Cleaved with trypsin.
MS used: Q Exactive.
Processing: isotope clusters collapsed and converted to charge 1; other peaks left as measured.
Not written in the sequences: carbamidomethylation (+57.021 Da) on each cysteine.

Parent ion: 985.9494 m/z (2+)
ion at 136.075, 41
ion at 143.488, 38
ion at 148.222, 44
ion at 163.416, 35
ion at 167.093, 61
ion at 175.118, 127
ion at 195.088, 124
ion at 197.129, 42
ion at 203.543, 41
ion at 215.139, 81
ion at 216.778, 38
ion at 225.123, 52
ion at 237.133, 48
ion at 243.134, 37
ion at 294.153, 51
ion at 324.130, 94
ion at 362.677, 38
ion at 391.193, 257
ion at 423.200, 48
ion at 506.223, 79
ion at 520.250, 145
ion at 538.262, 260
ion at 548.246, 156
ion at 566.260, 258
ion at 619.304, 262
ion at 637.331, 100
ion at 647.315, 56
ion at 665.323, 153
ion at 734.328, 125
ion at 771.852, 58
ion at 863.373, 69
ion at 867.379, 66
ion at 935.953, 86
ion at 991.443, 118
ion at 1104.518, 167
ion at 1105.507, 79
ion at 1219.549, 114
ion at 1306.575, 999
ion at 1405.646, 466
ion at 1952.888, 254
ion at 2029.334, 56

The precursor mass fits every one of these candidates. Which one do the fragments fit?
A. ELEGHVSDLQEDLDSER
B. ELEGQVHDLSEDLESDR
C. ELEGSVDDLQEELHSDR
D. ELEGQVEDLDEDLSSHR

Answer: A
The b and y ions that match come to 16 for A, 7 for B, 3 for C and 3 for D.

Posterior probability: 99%
Peak annotations: 175.12 (y1+ +R), 391.19 (y3+ +SE), 506.22 (y4+ +D), 619.30 (y5+ +L), 734.33 (y6+ +D), 863.37 (y7+ +E), 991.44 (y8+ +Q), 1104.52 (y9+ +L), 1219.55 (y10+ +D), 1306.58 (y11+ +S), 1405.65 (y12+ +V), 771.85 (y13++ +H), 243.13 (b2+ +EL), 566.26 (b5+ +EGH), 665.32 (b6+ +V), 867.38 (b8+ +SD), 225.12 (b2-H2O+), 548.25 (b5-H2O+), 647.32 (b6-H2O+), 215.14 (a2+), 538.26 (a5+), 637.33 (a6+), 167.09 (internal GH-CO), 195.09 (internal GH), 237.13 (internal HV), 324.13 (internal EGH), 423.20 (internal EGHV)